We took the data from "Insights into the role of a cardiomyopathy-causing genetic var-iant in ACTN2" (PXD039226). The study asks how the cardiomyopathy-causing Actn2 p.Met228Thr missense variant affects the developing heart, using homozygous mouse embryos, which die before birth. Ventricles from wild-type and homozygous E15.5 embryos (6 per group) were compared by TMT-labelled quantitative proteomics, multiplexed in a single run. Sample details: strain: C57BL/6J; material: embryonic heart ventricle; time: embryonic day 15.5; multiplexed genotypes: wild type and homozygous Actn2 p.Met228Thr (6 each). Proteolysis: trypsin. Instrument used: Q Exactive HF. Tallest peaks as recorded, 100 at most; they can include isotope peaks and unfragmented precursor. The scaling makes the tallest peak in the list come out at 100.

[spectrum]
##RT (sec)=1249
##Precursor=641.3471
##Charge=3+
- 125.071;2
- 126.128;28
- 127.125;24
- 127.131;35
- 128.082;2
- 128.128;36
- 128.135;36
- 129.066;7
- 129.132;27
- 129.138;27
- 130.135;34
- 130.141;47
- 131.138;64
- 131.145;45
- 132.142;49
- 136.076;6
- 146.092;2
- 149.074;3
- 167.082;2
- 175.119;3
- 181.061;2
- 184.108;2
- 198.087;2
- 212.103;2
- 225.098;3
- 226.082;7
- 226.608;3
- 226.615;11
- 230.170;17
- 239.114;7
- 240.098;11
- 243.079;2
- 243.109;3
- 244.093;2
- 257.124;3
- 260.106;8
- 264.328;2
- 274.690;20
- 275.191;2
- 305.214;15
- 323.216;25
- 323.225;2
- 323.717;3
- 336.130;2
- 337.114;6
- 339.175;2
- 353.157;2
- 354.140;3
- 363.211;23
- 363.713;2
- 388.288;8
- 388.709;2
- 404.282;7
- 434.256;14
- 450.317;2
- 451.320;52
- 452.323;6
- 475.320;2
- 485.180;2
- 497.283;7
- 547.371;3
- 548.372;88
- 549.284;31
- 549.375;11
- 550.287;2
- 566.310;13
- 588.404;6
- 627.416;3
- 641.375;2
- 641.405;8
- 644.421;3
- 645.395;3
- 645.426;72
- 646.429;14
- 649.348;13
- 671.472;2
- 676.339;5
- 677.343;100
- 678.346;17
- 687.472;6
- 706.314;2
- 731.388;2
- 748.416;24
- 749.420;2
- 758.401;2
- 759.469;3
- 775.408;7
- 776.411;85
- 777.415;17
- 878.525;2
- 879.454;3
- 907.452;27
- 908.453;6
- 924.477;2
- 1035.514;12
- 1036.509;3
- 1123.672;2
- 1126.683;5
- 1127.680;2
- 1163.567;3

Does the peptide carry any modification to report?
Yes, list a TMTpro tag on the N-terminus and a TMTpro tag on K11.

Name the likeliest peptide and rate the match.
[TMTpro]-EDQVMQQNPPK[TMTpro], probability 0.99

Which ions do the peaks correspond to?
y1 = 451.320; y2 = 548.372; y2++ = 274.690; y3 = 645.426; y3++ = 323.216; y4 = 759.469; b1 = 434.256; b2 = 549.284; b3 = 677.343; b4 = 776.411; b5 = 907.452; b6 = 1035.514; b7 = 1163.567; y3-H2O = 627.416; b4-H2O = 758.401; a3 = 649.348; a4 = 748.416; a5 = 879.454; internal NP-CO = 184.108; internal NP = 212.103; internal QN = 243.109; internal DQ = 244.093; internal QQ = 257.124; internal MQ = 260.106; tag ion = 305.214; reporter ion = 126.128; reporter ion = 127.125; reporter ion = 127.131; reporter ion = 128.128; reporter ion = 128.135; reporter ion = 129.132; reporter ion = 129.138; reporter ion = 130.135; reporter ion = 130.141; reporter ion = 131.138; reporter ion = 131.145; reporter ion = 132.142; y2++ isotope = 275.191; y3++ isotope = 323.717; y1 isotope = 452.323; y2 isotope = 549.375; b2 isotope = 550.287; y3 isotope = 646.429; b3 isotope = 678.346; a4 isotope = 749.420; b4 isotope = 777.415; b5 isotope = 908.453; b6 isotope = 1036.509

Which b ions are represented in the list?
b1, b2, b3, b4, b5, b6 and b7.

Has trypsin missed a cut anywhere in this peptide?
None present.

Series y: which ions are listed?
y1, y2, y3 and y4.

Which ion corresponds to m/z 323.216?
Identity of m/z 323.216: y3++ - the last 3 residues (PPK), charge 2+.